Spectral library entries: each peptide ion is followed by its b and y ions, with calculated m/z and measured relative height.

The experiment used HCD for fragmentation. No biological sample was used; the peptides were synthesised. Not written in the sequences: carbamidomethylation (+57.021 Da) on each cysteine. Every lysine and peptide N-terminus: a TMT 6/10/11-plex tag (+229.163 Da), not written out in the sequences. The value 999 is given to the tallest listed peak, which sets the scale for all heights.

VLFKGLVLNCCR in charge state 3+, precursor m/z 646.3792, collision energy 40
175.119, 669 [y1+] | 329.239, 819 [b1+] | 335.150, 130 [y2+] | 442.323, 539 [b2+] | 473.828, 210 [b4++]
495.180, 130 [y3+] | 502.339, 519 [b5++] | 558.881, 999 [b6++] | 589.391, 240 [b3+] | 608.415, 909 [b7++]
609.223, 200 [y4+] | 664.957, 290 [b8++] | 674.873, 180 [y9++] | 721.979, 290 [b9++] | 722.307, 300 [y5+]
748.407, 460 [y10++] | 804.949, 500 [y11++] | 821.376, 260 [y6+] | 882.009, 160 [b11++] | 934.460, 140 [y7+]
991.481, 629 [y8+] | 1348.739, 60 [y9+]

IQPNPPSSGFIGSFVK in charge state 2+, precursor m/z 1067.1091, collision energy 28
343.254, 290 [b1+] | 376.276, 280 [y1+] | 471.313, 999 [b2+] | 475.344, 90 [y2+] | 568.366, 30 [b3+]
622.413, 50 [y3+] | 682.409, 500 [b4+] | 709.445, 40 [y4+] | 726.408, 340 [y12++] | 766.466, 130 [y5+]
779.461, 40 [b5+] | 783.430, 20 [y13++] | 831.956, 120 [y14++] | 879.550, 40 [y6+] | 895.986, 90 [y15++]
963.546, 20 [b7+] | 1026.619, 10 [y7+] | 1050.578, 30 [b8+] | 1083.640, 50 [y8+] | 1170.672, 20 [y9+]
1254.668, 10 [b10+] | 1257.704, 10 [y10+] | 1354.757, 30 [y11+] | 1367.752, 20 [b11+] | 1451.810, 120 [y12+]
1662.905, 60 [y14+]

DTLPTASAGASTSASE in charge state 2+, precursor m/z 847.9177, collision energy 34
148.060, 180 [y1+] | 235.092, 270 [y2+] | 345.197, 659 [b1+] | 446.245, 390 [b2+] | 559.329, 999 [b3+]
757.429, 270 [b5+] | 828.466, 360 [b6+] | 915.498, 270 [b7+] | 986.536, 170 [b8+] | 1043.557, 200 [b9+]
1114.594, 270 [b10+]

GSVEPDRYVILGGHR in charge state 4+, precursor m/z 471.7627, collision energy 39
156.593, 40 [y2++] | 175.119, 779 [y1+] | 185.103, 50 [y3++] | 213.614, 70 [y4++] | 270.156, 50 [y5++]
287.192, 40 [b1+] | 312.178, 40 [y2+] | 369.199, 180 [y3+] | 374.224, 270 [b2+] | 376.232, 20 [y7++]
426.221, 999 [y4+] | 473.292, 390 [b3+] | 485.761, 599 [b7++] | 535.815, 60 [y9++] | 539.305, 450 [y5+]
567.293, 450 [b8++] | 593.328, 30 [y10++] | 602.335, 230 [b4+] | 616.827, 709 [b9++] | 641.854, 170 [y11++]
652.389, 70 [y6+] | 673.369, 200 [b10++] | 814.414, 60 [b6+]

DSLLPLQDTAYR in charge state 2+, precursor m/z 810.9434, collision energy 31
175.119, 180 [y1+] | 338.182, 30 [y2+] | 345.197, 290 [b1+] | 409.219, 30 [y3+] | 432.229, 170 [b2+]
510.267, 699 [y4+] | 545.313, 490 [b3+] | 625.294, 40 [y5+] | 658.397, 999 [b4+] | 753.353, 40 [y6+]
755.450, 20 [b5+] | 866.437, 40 [y7+] | 868.534, 110 [b6+] | 963.489, 819 [y8+] | 996.593, 80 [b7+]
1076.573, 200 [y9+] | 1111.620, 360 [b8+] | 1189.658, 70 [y10+] | 1212.667, 40 [b9+] | 1276.690, 260 [y11+]
1283.704, 70 [b10+] | 1446.768, 70 [b11+]

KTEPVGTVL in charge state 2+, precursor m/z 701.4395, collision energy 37
132.102, 42 [y1+] | 231.170, 147 [y2+] | 457.789, 673 [b4++] | 507.323, 578 [b5++] | 535.834, 999 [b6++]
585.361, 42 [y6+] | 586.358, 746 [b7++] | 587.428, 179 [b1+] | 635.892, 158 [b8++] | 688.476, 74 [b2+]
817.518, 305 [b3+] | 914.571, 53 [b4+] | 1013.640, 74 [b5+] | 1070.661, 84 [b6+] | 1171.709, 53 [b7+]

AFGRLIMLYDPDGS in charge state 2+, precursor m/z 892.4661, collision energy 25
301.207, 20 [b1+] | 375.151, 130 [y4+] | 490.178, 40 [y5+] | 566.349, 20 [b8++] | 647.881, 50 [b9++]
653.241, 10 [y6+] | 705.394, 999 [b10++] | 753.921, 20 [b11++] | 811.434, 260 [b12++] | 839.945, 30 [b13++]
887.566, 20 [b6+] | 1131.691, 20 [b8+] | 1294.754, 20 [b9+] | 1409.781, 30 [b10+]